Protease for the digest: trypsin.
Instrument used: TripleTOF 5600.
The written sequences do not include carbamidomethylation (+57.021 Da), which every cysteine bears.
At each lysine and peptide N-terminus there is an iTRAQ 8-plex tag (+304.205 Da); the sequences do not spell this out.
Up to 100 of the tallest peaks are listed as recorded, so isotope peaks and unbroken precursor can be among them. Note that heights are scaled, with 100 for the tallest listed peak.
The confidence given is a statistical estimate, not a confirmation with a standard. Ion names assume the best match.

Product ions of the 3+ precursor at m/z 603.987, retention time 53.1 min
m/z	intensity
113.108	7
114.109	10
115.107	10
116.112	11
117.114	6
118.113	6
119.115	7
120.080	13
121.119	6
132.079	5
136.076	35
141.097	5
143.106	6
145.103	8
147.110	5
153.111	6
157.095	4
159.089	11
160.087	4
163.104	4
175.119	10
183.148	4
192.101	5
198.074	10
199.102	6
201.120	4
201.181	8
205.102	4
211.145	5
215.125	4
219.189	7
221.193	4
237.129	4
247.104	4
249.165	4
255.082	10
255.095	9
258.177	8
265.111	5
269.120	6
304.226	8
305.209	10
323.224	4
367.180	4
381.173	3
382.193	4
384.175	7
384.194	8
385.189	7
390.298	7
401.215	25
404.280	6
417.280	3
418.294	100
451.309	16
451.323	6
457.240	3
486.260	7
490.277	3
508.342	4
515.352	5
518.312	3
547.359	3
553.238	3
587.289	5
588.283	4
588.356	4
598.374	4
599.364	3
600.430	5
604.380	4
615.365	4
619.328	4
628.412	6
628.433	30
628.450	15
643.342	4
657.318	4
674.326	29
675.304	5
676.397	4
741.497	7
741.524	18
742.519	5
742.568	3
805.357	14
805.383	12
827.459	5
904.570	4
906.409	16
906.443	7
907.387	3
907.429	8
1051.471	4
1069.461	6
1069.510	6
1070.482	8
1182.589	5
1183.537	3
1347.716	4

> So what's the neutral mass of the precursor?
The m/z less the proton mass (1.00728), all multiplied by 3, is 1808.939 Da.

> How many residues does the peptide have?
Residue count: 12.

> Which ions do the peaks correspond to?
  175.119 y1+
  401.215 y3+
  587.289 y4+
  674.326 y5+
  805.357 y6+
  906.409 y7+
  1069.461 y8+
  418.294 b1+
  515.352 b2+
  628.433 b3+
  741.524 b4+
  904.570 b5+
  384.194 y3-NH3+
  192.101 y3-H2O++
  1051.471 y8-H2O+
  390.298 a1+
  600.430 a3+
  183.148 PI-CO internal
  211.145 PI internal
  136.076 Y immonium
  159.089 W immonium
  305.209 intact tag
  113.108 reporter ion
  114.109 reporter ion
  115.107 reporter ion
  116.112 reporter ion
  117.114 reporter ion
  118.113 reporter ion
  119.115 reporter ion
  121.119 reporter ion

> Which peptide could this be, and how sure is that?
LPILYTMSWPER
Estimated probability: 99%
Could also be: none close

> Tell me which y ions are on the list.
y1, y3, y4, y5, y6, y7 and y8.

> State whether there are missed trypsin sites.
None present.

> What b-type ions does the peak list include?
b1, b2, b3, b4 and b5.